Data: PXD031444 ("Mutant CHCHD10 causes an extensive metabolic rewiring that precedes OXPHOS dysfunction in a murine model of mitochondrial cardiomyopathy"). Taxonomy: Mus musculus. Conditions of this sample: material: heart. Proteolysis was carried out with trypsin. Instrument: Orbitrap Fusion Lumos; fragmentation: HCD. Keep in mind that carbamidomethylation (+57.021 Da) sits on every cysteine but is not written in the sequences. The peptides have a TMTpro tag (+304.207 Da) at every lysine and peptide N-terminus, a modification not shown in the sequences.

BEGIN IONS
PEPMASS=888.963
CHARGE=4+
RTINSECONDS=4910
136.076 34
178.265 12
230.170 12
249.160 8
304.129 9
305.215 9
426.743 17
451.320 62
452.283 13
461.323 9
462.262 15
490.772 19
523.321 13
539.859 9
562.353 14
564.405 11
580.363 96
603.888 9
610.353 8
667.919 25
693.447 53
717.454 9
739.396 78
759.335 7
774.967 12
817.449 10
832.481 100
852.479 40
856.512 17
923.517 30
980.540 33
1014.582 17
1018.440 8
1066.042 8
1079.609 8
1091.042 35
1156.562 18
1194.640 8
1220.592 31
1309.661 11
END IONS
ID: FASEIAGVDDLGTTGRGNDMQVGTYIEK
Confidence: high, 99%
Mods: only the fixed ones | Matched intensity: 68% | Bond coverage: 19 of 27 | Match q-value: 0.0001 | Protein: NADH-ubiquinone oxidoreductase 75 kDa subunit, mitochondrial (Ndufs1, Q91VD9) | Residues whose order the peaks leave open: G12-D19, G23-T24
Peak labels: y1 at 451.320, y2 at 580.363, y3 at 693.447, y4 at 856.512, y6 at 1014.582, y17 2+ at 1066.042, b1 at 452.283, b2 at 523.321, b3 at 610.353, b4 at 739.396, b5 at 852.479, b6 at 923.517, b7 at 980.540, b8 at 1079.609, b9 at 1194.640, b10 at 1309.661, b19 2+ at 1091.042, b20 2+ at 1156.562, b21 2+ at 1220.592, y2-H2O at 562.353, immonium Y at 136.076, cleaved tag at 305.215